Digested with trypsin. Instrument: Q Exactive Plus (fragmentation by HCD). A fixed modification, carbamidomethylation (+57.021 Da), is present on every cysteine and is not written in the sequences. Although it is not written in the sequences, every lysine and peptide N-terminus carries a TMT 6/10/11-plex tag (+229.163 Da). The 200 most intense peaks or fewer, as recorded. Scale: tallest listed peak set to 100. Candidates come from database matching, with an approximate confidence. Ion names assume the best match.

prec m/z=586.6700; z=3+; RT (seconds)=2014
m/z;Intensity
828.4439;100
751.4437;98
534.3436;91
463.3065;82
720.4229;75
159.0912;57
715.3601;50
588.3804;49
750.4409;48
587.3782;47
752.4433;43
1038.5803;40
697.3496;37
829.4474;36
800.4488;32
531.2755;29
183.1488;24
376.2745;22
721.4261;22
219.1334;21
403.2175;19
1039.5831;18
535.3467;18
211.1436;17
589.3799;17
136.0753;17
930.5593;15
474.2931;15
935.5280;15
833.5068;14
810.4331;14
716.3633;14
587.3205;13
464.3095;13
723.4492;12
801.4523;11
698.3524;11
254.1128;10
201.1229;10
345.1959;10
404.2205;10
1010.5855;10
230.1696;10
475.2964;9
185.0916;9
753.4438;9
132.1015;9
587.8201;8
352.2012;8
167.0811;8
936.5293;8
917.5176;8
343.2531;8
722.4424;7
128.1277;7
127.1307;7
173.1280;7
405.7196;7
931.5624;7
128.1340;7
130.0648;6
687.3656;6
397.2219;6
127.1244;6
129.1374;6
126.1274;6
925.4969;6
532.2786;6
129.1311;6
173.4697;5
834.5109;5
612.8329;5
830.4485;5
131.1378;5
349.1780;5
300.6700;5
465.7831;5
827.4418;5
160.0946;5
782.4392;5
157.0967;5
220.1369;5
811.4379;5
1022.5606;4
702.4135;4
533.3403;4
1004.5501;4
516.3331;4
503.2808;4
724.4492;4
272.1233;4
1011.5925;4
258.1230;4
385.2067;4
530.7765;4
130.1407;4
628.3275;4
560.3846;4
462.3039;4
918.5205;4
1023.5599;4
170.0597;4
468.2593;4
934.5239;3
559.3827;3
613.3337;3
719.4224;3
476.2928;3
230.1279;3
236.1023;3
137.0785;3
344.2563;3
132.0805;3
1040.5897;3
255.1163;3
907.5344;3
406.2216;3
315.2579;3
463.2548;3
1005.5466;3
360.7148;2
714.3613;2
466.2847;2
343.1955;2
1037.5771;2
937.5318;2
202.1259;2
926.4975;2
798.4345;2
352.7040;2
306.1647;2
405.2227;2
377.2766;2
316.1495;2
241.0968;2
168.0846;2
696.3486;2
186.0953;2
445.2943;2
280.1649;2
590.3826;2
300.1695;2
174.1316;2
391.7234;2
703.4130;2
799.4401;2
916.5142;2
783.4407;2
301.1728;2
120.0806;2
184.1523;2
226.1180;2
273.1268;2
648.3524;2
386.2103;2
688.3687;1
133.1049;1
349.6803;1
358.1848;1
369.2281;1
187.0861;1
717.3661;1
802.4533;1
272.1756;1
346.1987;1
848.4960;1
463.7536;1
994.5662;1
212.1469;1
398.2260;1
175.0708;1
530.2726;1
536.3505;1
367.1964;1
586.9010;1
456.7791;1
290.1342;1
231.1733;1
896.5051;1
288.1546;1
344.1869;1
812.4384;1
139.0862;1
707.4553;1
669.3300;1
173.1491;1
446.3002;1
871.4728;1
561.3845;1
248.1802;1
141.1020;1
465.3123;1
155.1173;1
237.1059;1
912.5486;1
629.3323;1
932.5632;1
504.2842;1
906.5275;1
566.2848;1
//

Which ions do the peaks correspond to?
mz,ion
126.1274,tag reporter
127.1244,tag reporter
127.1307,tag reporter
128.1277,tag reporter
128.1340,tag reporter
129.1311,tag reporter
129.1374,tag reporter
130.1407,tag reporter
131.1378,tag reporter
157.0967,internal-PS-CO
159.0912,imm(W)
160.0946,imm(W) isotope
167.0811,internal-PS-H2O
168.0846,internal-PS-H2O isotope
173.1280,internal-SL-CO
174.1316,internal-SL-CO isotope
183.1488,internal-LP-CO
184.1523,internal-LP-CO isotope
185.0916,internal-PS
186.0953,internal-PS isotope
201.1229,internal-SL
202.1259,internal-SL isotope
211.1436,internal-LP
212.1469,internal-LP isotope
230.1279,internal-WA-CO
230.1696,tag ion
231.1733,tag ion isotope
258.1230,internal-WA
272.1756,internal-LW-CO
300.1695,internal-LW
345.1959,b1
346.1987,b1 isotope
352.2012,y4-NH3²⁺
352.7040,y4-NH3²⁺ isotope
360.7148,y4²⁺
376.2745,y1
377.2766,y1 isotope
397.2219,internal-PLW
398.2260,internal-PLW isotope
445.2943,y2-H2O
446.3002,y2-H2O isotope
456.7791,y6-H2O²⁺
463.3065,y2
464.3095,y2 isotope
465.3123,y2 2nd isotope
465.7831,y6²⁺
466.2847,y6²⁺ isotope
468.2593,internal-PLWA
503.2808,a2
504.2842,a2 isotope
516.3331,y3-H2O
531.2755,b2
532.2786,b2 isotope
534.3436,y3
535.3467,y3 isotope
536.3505,y3 2nd isotope
628.3275,b3
629.3323,b3 isotope
687.3656,a4
688.3687,a4 isotope
697.3496,b4-H2O
698.3524,b4-H2O isotope
702.4135,y4-H2O
703.4130,y4-H2O isotope
715.3601,b4
716.3633,b4 isotope
717.3661,b4 2nd isotope
720.4229,y4
721.4261,y4 isotope
800.4488,a5
801.4523,a5 isotope
802.4533,a5 2nd isotope
810.4331,b5-H2O
811.4379,b5-H2O isotope
812.4384,b5-H2O 2nd isotope
828.4439,b5
829.4474,b5 isotope
830.4485,b5 2nd isotope
833.5068,y5
834.5109,y5 isotope
912.5486,y6-H2O
925.4969,b6
926.4975,b6 isotope
930.5593,y6
931.5624,y6 isotope
932.5632,y6 2nd isotope
1010.5855,a7
1011.5925,a7 isotope
1038.5803,b7
1039.5831,b7 isotope
1040.5897,b7 2nd isotope

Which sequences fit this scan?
{"DWPSLPLWASK": 0.99}

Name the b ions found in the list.
b1, b2, b3, b4, b5, b6 and b7.